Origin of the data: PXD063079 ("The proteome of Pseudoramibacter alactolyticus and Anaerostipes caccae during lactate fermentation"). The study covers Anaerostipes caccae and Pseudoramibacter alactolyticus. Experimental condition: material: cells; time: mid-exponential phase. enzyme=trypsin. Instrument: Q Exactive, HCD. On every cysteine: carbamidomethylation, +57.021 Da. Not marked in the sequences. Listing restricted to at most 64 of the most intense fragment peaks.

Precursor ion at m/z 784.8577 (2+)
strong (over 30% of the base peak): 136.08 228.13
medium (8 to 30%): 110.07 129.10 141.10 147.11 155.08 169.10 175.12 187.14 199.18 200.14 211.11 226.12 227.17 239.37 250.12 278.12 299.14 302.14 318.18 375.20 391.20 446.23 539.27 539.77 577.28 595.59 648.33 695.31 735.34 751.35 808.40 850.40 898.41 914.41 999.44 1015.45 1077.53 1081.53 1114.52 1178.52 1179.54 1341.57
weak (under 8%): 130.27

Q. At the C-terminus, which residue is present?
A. K, lysine.

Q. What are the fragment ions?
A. y1 147.11 | y3 318.18 | y4 375.20 | y5 446.23 | y9 914.41 | y10 1015.45 | y11 1178.52 | b2 228.13 | b3 391.20 | y1-H2O 129.10 | y9-CH4SO 850.40 | y11-CH4SO 1114.52 | b2-NH3 211.11 | a2 200.14 | NY-CO internal 250.12 | NY internal 278.12 | imm Y 136.08

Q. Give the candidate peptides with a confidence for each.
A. INYYTYSAM(ox)AGGNK - 0.99

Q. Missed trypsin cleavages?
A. None were missed.

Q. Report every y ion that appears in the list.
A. y1, y3, y4, y5, y9, y10 and y11.

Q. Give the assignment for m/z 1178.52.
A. m/z 1178.52 is y11: the last 11 residues (YTYSAMAGGNK), charge 1+.